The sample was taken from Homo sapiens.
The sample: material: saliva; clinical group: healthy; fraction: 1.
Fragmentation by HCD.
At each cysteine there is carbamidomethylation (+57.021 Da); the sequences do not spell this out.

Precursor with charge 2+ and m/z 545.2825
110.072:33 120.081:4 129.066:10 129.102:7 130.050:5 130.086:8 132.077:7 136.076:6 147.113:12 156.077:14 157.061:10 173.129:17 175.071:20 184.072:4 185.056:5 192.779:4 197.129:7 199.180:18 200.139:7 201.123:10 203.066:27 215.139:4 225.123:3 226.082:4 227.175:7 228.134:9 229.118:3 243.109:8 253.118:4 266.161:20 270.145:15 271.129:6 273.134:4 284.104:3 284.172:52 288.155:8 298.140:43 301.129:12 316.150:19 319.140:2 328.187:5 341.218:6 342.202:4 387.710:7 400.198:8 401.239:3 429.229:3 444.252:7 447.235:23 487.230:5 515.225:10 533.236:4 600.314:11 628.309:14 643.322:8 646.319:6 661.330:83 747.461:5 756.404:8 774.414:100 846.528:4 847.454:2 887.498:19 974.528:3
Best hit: N(deam)SIIDVYHK
Estimated probability: 0.99
Alternative assignments: none
Elemental formula: C49H76N12O16 | Calculated monoisotopic mass: 1088.5502 Da | Precursor error: +0.2 ppm | Matched intensity: 75% | Bond coverage: 7 of 8 | Source protein: Protein S100-A8 (S100A8, P05109) | Position in protein: 10-18 | Residues whose order the peaks leave open: D5-V6
Assignments:
mz,ion
147.11,y1
284.17,y2
447.24,y3
661.33,y5
774.41,y6
387.71,y6^2
887.50,y7
444.25,y7^2
974.53,y8
203.07,b2
316.15,b3
129.10,y1-H2O
130.09,y1-NH3
266.16,y2-H2O
756.40,y6-H2O
185.06,b2-H2O
298.14,b3-H2O
175.07,a2
288.16,a3
173.13,SI-CO internal
199.18,II-CO internal
201.12,SI internal
227.18,II internal
229.12,ID internal
273.13,YH-CO internal
301.13,YH internal
328.19,IDV internal
342.20,IID internal
400.20,VYH internal
515.23,DVYH internal
110.07,immonium H
136.08,immonium Y